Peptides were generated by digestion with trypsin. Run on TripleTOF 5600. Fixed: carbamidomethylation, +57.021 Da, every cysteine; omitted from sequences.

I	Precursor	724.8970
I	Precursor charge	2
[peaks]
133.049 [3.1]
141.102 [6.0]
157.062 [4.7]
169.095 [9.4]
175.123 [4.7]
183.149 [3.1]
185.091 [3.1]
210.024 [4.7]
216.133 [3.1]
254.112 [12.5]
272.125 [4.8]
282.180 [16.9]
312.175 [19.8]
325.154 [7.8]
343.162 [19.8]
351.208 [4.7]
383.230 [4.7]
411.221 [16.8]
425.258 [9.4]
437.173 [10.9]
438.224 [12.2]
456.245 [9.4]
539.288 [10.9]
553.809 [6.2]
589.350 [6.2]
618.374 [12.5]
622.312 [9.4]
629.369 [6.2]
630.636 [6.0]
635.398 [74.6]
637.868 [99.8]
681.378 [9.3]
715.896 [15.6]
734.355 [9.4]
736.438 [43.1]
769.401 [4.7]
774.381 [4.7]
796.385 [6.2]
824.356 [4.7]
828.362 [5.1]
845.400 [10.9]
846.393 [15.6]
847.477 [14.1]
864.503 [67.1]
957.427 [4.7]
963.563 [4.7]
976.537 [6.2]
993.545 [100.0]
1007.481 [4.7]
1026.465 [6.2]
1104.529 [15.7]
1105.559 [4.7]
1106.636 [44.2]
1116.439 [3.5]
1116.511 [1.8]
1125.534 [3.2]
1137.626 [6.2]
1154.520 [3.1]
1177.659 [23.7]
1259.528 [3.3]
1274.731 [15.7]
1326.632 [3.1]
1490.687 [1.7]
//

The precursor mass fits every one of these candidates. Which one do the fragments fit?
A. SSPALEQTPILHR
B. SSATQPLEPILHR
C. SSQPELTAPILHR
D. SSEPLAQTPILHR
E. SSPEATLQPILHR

Pick A, SSPALEQTPILHR.

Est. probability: 99%
Assigned peaks: y8 = 993.545; y11(2+) = 637.868; y5 = 635.398; y7 = 864.503; y9 = 1106.636; y6 = 736.438; y10 = 1177.659; y2 = 312.175; b4 = 343.162; internal-PAL = 282.180; internal-PALE = 411.221; y11 = 1274.731; p-H2O(2+) = 715.896; y7-NH3 = 847.477; b3-H2O = 254.112; y5-NH3 = 618.374; internal-PA = 169.095; y3 = 425.258; b5 = 456.245; y12(2+) = 681.378; b4-H2O = 325.154; y9(2+) = 553.809; y10(2+) = 589.350; b8-H2O = 796.385; y8-NH3 = 976.537; b11 = 1137.626; internal-PA-CO = 141.102; b3 = 272.125; b2-H2O = 157.062; internal-SP = 185.091